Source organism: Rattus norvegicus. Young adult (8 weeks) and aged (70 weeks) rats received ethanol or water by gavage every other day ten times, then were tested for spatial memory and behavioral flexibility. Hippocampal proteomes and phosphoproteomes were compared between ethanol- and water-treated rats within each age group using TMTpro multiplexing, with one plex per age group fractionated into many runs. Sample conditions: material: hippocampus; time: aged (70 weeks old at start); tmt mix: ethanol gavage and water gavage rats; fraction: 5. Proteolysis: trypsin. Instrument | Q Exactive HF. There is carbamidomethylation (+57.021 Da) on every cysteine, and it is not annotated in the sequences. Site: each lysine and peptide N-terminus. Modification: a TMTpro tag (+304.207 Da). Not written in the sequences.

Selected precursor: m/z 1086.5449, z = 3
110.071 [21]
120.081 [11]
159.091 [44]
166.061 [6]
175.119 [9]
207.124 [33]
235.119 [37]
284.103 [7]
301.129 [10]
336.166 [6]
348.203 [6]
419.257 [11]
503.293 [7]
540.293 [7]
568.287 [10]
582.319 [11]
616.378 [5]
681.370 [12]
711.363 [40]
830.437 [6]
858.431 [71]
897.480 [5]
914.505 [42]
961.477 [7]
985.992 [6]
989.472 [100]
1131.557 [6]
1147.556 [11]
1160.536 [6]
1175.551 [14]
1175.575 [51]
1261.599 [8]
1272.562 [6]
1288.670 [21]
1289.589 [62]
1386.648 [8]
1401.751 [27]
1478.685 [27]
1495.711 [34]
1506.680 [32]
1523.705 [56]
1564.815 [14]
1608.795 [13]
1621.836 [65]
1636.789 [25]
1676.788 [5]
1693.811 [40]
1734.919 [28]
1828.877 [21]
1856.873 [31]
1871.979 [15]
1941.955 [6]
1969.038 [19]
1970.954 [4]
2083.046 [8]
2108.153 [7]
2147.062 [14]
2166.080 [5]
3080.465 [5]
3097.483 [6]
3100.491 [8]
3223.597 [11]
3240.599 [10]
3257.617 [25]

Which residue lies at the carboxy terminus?
R = arginine.

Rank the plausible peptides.
NYEFMWNPHLGYILTCPSNLGTGLR
Probability: 99%
Other contenders: none close

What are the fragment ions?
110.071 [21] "imm. H"
120.081 [11] "imm. F"
159.091 [44] "imm. W"
166.061 [6] "unknown"
175.119 [9] "y1"
207.124 [33] "PH-CO internal"
235.119 [37] "PH internal"
284.103 [7] "unknown"
301.129 [10] "WN internal"
336.166 [6] "unknown"
348.203 [6] "PHL internal"
419.257 [11] "b1"
503.293 [7] "y5"
540.293 [7] "unknown"
568.287 [10] "PHLGY internal"
582.319 [11] "b2"
616.378 [5] "y6"
681.370 [12] "PHLGYI internal"
711.363 [40] "b3"
830.437 [6] "a4"
858.431 [71] "b4"
897.480 [5] "y9-NH3"
914.505 [42] "y9"
961.477 [7] "a5"
985.992 [6] "unknown"
989.472 [100] "b5"
1131.557 [6] "unknown"
1147.556 [11] "a6"
1160.536 [6] "unknown"
1175.551 [14] "b6"
1175.575 [51] "y11"
1261.599 [8] "a7"
1272.562 [6] "b7-NH3"
1288.670 [21] "y12"
1289.589 [62] "b7"
1386.648 [8] "b8"
1401.751 [27] "y13"
1478.685 [27] "unknown"
1495.711 [34] "a9"
1506.680 [32] "b9-NH3"
1523.705 [56] "b9"
1564.815 [14] "y14"
1608.795 [13] "a10"
1621.836 [65] "y15"
1636.789 [25] "b10"
1676.788 [5] "b11-NH3"
1693.811 [40] "b11"
1734.919 [28] "y16"
1828.877 [21] "a12"
1856.873 [31] "b12"
1871.979 [15] "y17"
1941.955 [6] "unknown"
1969.038 [19] "y18"
1970.954 [4] "unknown"
2083.046 [8] "b14"
2108.153 [7] "unknown"
2147.062 [14] "unknown"
2166.080 [5] "b15-H2O"
3080.465 [5] "unknown"
3097.483 [6] "unknown"
3100.491 [8] "unknown"
3223.597 [11] "unknown"
3240.599 [10] "unknown"
3257.617 [25] "parent"

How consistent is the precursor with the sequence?
The m/z calculates to 1086.5447, so the error is +0.2 ppm.

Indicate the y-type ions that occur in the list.
y1, y5, y6, y9, y11, y12, y13, y14, y15, y16, y17 and y18.